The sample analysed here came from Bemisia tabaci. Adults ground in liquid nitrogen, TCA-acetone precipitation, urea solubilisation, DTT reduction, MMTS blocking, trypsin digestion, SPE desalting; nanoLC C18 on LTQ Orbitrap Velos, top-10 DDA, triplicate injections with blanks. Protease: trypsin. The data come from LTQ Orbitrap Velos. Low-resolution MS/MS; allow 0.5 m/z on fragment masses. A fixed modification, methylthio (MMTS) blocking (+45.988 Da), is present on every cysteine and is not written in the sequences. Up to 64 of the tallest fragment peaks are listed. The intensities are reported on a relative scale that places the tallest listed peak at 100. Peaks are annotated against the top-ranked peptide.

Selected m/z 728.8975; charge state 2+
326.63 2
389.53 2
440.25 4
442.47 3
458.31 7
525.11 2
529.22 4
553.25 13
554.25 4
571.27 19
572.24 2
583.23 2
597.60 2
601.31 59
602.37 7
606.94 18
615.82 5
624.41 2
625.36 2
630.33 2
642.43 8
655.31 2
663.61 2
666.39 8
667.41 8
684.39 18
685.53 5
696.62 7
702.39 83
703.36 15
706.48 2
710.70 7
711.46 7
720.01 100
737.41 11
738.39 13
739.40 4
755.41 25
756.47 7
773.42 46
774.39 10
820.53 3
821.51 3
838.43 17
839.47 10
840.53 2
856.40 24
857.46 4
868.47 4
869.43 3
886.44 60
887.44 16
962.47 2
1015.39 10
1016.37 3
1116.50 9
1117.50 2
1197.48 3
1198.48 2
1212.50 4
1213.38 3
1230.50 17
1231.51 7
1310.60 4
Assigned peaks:
| m/z | ion |
|---|---|
| 601.31 | y(5) |
| 702.39 | y(6) |
| 773.42 | y(7) |
| 886.44 | y(8) |
| 1015.39 | y(9) |
| 1116.50 | y(10) |
| 1230.50 | y(11) |
| 615.82 | y(11)++ |
| 571.27 | b(5) |
| 684.39 | b(6) |
| 755.41 | b(7) |
| 856.40 | b(8) |
| 1197.48 | b(11) |
| 1310.60 | b(12) |
| 583.23 | y(5)-H2O |
| 868.47 | y(8)-H2O |
| 1212.50 | y(11)-H2O |
| 606.94 | y(11)-H2O++ |
| 553.25 | b(5)-H2O |
| 666.39 | b(6)-H2O |
| 667.41 | b(6)-NH3 |
| 737.41 | b(7)-H2O |
| 738.39 | b(7)-NH3 |
| 838.43 | b(8)-H2O |
| 720.01 | prec-H2O++ |
| 572.24 | b(5) M+1 |
| 602.37 | y(5) M+1 |
| 685.53 | b(6) M+1 |
| 703.36 | y(6) M+1 |
| 739.40 | b(7)-NH3 M+1 |
| 756.47 | b(7) M+1 |
| 774.39 | y(7) M+1 |
| 857.46 | b(8) M+1 |
| 887.44 | y(8) M+1 |
| 1016.37 | y(9) M+1 |
| 1117.50 | y(10) M+1 |
| 1198.48 | b(11) M+1 |
| 1213.38 | y(11)-H2O M+1 |
| 1231.51 | y(11) M+1 |
Putative peptide: IINTELATPDELK - 99%
Monoisotopic mass: 1455.7821 Da
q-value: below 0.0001
From protein: Pyruvate dehydrogenase E1 component subunit alpha (BEMITA_LOCUS6474, A0A9P0F3K3)
Position in protein: 329-341
Taxon: Bemisia tabaci
Neutral mass: 1455.780 Da
Stretches of unproven order: P9-E11